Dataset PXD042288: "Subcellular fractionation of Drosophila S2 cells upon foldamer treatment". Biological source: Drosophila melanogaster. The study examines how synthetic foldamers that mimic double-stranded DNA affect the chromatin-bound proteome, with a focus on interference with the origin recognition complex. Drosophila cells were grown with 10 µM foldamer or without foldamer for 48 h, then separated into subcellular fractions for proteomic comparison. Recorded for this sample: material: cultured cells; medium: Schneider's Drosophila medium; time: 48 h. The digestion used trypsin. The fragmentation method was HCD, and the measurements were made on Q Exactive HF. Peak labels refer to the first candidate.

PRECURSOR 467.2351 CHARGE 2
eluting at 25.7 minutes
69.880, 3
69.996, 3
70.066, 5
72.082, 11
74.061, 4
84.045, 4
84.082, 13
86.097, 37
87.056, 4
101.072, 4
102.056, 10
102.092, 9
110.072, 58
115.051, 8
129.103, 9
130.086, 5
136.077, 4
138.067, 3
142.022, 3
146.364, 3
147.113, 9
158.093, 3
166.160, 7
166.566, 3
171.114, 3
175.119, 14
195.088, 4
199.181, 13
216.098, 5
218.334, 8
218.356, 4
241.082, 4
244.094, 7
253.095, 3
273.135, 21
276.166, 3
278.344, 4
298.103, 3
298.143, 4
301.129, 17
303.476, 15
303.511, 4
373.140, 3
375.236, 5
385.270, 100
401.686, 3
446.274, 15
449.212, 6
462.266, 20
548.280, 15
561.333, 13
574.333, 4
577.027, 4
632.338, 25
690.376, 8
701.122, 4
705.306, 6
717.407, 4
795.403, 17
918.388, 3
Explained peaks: 175.119 is y1 +R; 276.166 is y2 +T; 375.236 is y3 +V; 462.266 is y4 +S; 561.333 is y5 +V; 690.376 is y6 +E; 115.051 is b2 +GG; 244.094 is b3 +E; 373.140 is b4 +E; 158.093 is y1-NH3; 87.056 is a2; 216.098 is a3; 72.082 is immonium V; 74.061 is immonium T; 84.045 is immonium E-H2O; 102.056 is immonium E
ID: GGEEVSVTR
Estimated confidence: very high
Runners-up: none
Mods: none
Bond coverage: 7 of 8
Protein match: GM08670p (Polr3D, Q95S56)
Position in protein: 148-156
Taxon: Drosophila melanogaster
Neutral mass: 932.456 Da